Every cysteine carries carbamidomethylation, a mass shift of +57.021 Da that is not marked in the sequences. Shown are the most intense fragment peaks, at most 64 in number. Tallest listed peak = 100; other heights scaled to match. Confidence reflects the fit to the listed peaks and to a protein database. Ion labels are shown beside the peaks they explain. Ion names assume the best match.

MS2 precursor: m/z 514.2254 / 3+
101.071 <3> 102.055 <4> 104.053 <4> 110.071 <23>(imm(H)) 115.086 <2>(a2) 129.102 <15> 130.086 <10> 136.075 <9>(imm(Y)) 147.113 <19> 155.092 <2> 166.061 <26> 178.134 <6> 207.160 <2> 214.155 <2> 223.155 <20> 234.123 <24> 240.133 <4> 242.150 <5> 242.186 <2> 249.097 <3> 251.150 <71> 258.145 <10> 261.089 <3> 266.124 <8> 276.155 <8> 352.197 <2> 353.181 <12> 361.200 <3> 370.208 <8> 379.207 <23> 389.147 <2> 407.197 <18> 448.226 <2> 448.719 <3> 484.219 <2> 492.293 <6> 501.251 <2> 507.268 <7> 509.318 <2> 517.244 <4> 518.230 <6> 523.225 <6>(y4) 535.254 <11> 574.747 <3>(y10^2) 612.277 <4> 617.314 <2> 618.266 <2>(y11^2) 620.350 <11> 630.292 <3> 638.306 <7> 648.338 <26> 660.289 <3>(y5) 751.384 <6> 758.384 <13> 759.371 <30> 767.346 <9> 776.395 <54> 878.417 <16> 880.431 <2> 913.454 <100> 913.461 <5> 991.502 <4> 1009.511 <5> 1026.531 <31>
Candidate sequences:
1. AAYSTGGCLHTCSR (0.90)
Calculated mass: 1539.6558 Da
Explained intensity: 7%
Cleavages seen: 4 of 13
Observed mass: 1539.654 Da
Residues the ladder does not order: A1-Y3, T5-L9, T11-R14

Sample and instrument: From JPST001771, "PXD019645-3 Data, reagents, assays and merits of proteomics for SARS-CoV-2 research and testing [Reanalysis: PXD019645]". Conditions of this sample: material: cells. The enzyme used for digestion was trypsin. The measurements were made on Orbitrap Fusion Lumos.